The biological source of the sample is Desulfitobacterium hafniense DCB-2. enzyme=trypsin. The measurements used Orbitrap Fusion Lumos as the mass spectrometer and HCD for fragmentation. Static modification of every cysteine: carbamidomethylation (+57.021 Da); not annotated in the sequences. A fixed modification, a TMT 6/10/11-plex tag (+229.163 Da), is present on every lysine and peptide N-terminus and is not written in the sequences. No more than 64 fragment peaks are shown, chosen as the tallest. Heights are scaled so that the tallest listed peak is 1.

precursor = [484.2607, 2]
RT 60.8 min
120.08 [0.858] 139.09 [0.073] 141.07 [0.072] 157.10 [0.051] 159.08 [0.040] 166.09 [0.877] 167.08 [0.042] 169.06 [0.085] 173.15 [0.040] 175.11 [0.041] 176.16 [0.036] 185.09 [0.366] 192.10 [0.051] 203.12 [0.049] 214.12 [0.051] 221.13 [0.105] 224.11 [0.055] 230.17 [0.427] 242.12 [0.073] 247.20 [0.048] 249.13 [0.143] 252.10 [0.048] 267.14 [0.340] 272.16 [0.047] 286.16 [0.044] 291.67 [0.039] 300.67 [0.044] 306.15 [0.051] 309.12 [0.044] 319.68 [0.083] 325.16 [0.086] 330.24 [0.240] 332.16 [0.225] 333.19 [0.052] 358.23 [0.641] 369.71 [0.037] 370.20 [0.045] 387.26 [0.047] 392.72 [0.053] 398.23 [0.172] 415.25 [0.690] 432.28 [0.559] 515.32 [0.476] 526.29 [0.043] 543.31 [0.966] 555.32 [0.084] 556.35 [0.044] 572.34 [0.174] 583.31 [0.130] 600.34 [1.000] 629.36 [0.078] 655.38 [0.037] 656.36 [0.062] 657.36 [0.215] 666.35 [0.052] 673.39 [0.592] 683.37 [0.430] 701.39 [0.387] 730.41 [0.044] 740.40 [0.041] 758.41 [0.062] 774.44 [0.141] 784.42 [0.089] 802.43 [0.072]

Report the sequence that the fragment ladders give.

With m/z 484.2607 and charge 2+, the precursor has a neutral mass of 966.507 Da.

In the b series, reading runs from the N-terminus and begins at a proton (1.007):
b1 358.23: +357.22 = Q with the terminal +229.16
b2 415.25: +57.02 = G
b3 543.31: +128.06 = Q
b4 600.34: +57.03 = G
b5 701.39: +101.05 = T
b6 802.43: +101.04 = T
Last b ion to whole peptide (MH+, less water): 147.07 = F

This spectrum was matched to QGQGTTF, which has a computed mass of 966.497 Da.

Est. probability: 99%
Ion assignments:
- 120.08: immonium F
- 141.07: int GT-H2O
- 159.08: int GT
- 166.09: y1
- 230.17: tag ion
- 249.13: y2-H2O
- 267.14: y2
- 330.24: a1
- 358.23: b1
- 387.26: a2
- 398.23: b2-NH3
- 415.25: b2
- 515.32: a3
- 526.29: b3-NH3
- 543.31: b3
- 572.34: a4
- 583.31: b4-NH3
- 600.34: b4
- 673.39: a5
- 683.37: b5-H2O
- 701.39: b5
- 774.44: a6
- 784.42: b6-H2O
- 802.43: b6